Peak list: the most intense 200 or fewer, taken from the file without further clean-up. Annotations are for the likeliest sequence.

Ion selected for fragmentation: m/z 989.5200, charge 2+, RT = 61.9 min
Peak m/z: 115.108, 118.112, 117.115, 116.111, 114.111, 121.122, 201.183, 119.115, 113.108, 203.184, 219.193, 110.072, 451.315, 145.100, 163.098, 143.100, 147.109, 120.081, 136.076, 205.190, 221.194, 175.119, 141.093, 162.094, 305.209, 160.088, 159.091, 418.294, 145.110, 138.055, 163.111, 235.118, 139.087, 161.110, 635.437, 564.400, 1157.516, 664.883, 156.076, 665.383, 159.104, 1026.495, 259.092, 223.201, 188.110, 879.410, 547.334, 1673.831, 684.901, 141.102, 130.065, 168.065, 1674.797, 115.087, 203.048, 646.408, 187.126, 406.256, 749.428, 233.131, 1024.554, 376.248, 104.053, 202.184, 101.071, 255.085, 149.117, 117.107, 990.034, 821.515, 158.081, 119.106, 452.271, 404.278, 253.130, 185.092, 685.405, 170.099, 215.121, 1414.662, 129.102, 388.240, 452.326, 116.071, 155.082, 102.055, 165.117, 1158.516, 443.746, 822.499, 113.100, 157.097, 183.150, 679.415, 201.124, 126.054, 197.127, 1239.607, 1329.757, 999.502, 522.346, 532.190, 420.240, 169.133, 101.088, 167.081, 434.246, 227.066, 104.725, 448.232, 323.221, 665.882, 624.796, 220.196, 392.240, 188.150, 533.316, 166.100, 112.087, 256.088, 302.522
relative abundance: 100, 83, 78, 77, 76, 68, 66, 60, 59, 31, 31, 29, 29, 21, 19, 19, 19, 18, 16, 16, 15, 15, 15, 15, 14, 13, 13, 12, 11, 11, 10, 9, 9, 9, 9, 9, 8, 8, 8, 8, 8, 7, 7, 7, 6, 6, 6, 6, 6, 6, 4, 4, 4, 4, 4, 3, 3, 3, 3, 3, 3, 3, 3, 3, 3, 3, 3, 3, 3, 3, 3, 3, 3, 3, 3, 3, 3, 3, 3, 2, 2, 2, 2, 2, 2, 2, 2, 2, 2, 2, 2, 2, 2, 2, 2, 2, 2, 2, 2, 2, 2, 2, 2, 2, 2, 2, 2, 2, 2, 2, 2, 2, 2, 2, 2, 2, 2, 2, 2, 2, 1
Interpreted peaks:
mz,ion
451.315,y1
564.400,y2
635.437,y3
821.515,y4
203.048,b1
879.410,b4
1026.495,b5
1157.516,b6
102.055,Imm-E
104.053,Imm-M
159.091,Imm-W
305.209,tag ion
113.108,reporter ion
114.111,reporter ion
115.108,reporter ion
116.111,reporter ion
117.107,reporter ion
117.115,reporter ion
118.112,reporter ion
119.106,reporter ion
119.115,reporter ion
121.122,reporter ion
1158.516,b6 M+1
Peptide: [Acetyl]-C[Carbamidomethyl]DK[iTRAQ8plex]EFMWALK[iTRAQ8plex] - 0.90
Calculated monoisotopic mass: 1977.0314 Da | Share of listed intensity explained: 52% | Bond coverage: 7 of 9 | Source protein: Myotrophin (MTPN, P58546) | Position in protein: 2-11 | Protein's organism: Homo sapiens | Residues whose order the peaks leave open: D2-E4

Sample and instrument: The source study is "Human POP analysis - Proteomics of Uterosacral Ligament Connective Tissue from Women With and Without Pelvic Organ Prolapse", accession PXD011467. The origin of the sample is Homo sapiens. Recorded for this sample: material: uterosacral ligament connective tissue. Digestion: trypsin. Instrument used: Q Exactive.